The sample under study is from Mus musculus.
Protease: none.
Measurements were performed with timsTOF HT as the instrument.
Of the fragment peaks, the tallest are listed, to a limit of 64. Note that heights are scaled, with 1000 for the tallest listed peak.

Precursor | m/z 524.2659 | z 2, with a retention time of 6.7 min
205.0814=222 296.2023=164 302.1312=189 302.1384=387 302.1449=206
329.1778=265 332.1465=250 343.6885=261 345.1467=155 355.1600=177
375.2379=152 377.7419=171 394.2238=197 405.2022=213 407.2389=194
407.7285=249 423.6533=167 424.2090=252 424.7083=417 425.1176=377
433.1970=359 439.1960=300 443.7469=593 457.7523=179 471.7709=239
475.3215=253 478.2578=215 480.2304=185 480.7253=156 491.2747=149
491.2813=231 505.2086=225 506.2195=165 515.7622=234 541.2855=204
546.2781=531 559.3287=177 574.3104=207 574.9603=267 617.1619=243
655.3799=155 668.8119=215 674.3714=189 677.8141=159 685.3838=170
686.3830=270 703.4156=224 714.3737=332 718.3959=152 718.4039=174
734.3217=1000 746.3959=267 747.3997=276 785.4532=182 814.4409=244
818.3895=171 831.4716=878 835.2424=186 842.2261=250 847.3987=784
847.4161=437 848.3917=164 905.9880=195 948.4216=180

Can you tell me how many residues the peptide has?
It contains 10 residues.

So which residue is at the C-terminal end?
Aspartate [D].

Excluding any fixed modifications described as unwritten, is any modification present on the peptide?
No reportable modification.

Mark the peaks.
734.3217 → y7+
847.3987 → y8+
433.1970 → internal ASHH
439.1960 → y4+
746.3959 → b7+
424.2090 → y8++
332.1465 → y6++
205.0814 → y2+
302.1312 → y3+
457.7523 → b9++
718.4039 → a7+
296.2023 → b3-H2O+

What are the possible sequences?
  VTLASHHPAD | 0.99

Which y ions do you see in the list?
y2, y3, y4, y6, y7 and y8.

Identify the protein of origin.
Hemoglobin subunit alpha (Hba, P01942), residues 108 to 117; it is shared, with other genes numbering 5.

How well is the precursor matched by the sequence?
The calculated value is m/z 524.2645, and the resulting error is +2.6 ppm.